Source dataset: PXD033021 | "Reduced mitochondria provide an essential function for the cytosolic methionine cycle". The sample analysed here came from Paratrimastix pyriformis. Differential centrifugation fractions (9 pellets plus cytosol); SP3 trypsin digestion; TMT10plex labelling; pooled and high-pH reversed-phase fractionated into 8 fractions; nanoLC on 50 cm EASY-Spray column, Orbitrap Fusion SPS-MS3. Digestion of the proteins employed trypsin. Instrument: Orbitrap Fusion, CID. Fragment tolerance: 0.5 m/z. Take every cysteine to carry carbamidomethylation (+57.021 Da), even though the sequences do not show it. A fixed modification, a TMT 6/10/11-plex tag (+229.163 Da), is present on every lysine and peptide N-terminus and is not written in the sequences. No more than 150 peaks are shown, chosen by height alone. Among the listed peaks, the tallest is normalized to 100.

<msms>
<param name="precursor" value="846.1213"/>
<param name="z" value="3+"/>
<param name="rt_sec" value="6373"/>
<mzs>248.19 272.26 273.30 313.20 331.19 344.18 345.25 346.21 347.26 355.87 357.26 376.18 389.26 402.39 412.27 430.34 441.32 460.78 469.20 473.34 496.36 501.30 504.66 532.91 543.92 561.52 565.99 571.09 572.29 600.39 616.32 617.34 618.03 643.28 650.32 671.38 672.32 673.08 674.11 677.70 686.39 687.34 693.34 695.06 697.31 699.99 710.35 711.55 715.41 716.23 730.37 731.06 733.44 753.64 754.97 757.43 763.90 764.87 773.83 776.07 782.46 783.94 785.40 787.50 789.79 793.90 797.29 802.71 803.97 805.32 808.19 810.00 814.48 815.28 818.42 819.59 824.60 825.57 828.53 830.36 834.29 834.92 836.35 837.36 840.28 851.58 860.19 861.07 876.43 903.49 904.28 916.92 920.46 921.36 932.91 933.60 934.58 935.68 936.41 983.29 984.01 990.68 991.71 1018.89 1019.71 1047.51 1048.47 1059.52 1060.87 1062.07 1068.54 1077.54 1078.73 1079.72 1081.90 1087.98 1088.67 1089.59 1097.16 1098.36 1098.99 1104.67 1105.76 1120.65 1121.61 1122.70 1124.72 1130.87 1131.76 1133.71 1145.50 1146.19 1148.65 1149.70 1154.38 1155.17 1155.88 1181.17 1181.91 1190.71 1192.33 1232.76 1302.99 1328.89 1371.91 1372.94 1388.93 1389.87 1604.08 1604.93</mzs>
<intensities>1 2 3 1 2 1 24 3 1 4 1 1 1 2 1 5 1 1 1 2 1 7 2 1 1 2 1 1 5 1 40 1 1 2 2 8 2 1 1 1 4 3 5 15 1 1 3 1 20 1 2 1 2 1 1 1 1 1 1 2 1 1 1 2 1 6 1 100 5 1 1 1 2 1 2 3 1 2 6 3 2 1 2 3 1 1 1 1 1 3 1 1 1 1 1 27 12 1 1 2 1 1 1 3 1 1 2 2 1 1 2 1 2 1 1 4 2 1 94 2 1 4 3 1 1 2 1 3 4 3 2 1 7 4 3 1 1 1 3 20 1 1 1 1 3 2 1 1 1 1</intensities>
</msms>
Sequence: N[Deamidated]GVAVFDGSAPGIGGSPLPGQRPR
Confidence: confident, 98%
Modifications: deamidation on N1; Monoisotopic mass: 2535.3397 Da; Matched intensity: 37%; Backbone bonds with an ion: 8 of 23; Protein match: Flagellar protofilament ribbon protein rib74 (PAPYR_6646, A0ABQ8UEV6); Order not fixed by the main ion series: G2-V3, F6-D7, G8-A10, P11-L18, P19-P23
Identified fragments: b_1+ at 345.25, y_6++ at 355.87, b_3+ at 501.30, b_4+ at 572.29, b_5+ at 671.38, b_5+ M+1 at 672.32, y_6-NH3+ at 693.34, y_14++ at 695.06, y_6+ at 710.35, y_6+ M+1 at 711.55, y_17++ at 802.71, y_8-NH3+ at 903.49, b_7+ or y_19++ at 933.60, y_20++ at 983.29, y_11-NH3+ at 1104.67, y_11-NH3+ M+1 at 1105.76, b_10+ at 1148.65, b_10+ M+1 at 1149.70, b_23++ at 1181.91